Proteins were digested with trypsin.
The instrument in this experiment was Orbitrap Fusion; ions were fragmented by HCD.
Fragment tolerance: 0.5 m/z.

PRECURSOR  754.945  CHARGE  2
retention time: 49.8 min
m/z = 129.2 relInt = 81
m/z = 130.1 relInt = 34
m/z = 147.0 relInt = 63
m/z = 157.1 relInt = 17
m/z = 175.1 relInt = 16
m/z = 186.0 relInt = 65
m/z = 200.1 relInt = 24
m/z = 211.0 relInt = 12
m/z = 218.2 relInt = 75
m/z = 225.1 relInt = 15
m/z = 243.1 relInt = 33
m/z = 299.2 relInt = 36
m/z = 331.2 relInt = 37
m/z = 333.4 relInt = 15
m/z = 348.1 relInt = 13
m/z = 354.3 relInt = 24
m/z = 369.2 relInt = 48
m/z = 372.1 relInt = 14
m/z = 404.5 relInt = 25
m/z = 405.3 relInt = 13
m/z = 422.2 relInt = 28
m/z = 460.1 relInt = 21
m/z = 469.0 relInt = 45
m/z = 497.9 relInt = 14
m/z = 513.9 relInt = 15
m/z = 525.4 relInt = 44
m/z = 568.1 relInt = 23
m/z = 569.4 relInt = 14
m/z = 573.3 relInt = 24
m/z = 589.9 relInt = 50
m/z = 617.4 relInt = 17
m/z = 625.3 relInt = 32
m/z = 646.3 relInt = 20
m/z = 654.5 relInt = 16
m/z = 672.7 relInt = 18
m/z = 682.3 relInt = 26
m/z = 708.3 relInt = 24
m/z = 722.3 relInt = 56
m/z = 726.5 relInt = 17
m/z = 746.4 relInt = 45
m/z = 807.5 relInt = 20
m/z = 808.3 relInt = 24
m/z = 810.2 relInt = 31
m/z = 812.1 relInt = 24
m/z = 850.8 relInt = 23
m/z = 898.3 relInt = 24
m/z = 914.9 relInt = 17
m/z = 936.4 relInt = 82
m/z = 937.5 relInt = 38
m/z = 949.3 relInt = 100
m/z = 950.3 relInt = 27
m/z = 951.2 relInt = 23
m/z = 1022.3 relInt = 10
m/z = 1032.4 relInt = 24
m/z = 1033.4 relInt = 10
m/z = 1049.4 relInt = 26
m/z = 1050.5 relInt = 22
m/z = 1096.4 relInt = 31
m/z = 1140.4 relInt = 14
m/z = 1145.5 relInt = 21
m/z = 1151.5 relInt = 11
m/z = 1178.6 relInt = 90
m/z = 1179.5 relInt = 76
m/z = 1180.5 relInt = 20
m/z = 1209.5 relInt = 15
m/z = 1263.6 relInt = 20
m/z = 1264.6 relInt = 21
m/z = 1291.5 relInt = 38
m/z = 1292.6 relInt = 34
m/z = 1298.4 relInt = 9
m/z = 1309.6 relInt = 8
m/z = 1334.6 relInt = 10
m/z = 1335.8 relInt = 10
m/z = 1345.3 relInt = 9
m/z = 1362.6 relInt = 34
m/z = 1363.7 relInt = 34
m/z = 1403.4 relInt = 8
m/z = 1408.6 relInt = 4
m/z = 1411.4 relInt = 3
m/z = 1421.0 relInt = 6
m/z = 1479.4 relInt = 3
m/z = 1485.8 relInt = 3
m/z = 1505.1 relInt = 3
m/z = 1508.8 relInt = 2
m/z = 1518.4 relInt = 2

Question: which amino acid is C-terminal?
Lysine (K)

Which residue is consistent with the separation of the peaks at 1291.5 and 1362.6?
The distance between the peaks is 71.1, which fits the residue mass of alanine (A), 71.0.

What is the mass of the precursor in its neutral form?
A neutral mass of 1507.875 Da follows from (m/z − 1.00728) × 2.

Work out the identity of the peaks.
[(129.2, "a1 or y1-H2O"), (147.0, "y1"), (200.1, "y2-H2O"), (218.2, "y2"), (331.2, "y3"), (369.2, "b3"), (460.1, "y4"), (525.4, "b11 2+"), (573.3, "y5"), (589.9, "b12 2+"), (708.3, "b8"), (807.5, "b9"), (936.4, "b10"), (937.5, "b10 isotope"), (1032.4, "b11-NH3"), (1033.4, "b11-NH3 isotope"), (1049.4, "b11"), (1050.5, "b11 isotope"), (1140.4, "y12"), (1178.6, "b12"), (1179.5, "b12 isotope"), (1291.5, "b13"), (1292.6, "b13 isotope"), (1334.6, "y14-H2O or a14"), (1362.6, "b14"), (1363.7, "b14 isotope")]

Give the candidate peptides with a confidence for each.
{"RLVPGGGAVEIELAK": 0.99}

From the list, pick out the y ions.
y1, y2, y3, y4, y5 and y12.

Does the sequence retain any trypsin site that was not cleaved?
1 altogether: after R1.

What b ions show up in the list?
b3, b8, b9, b10, b11, b12, b13 and b14.

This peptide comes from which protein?
T-complex protein 1 subunit theta (cct8.L, A0A8J0UAE2), residues 407 to 421; number of other genes with the same peptide: 1.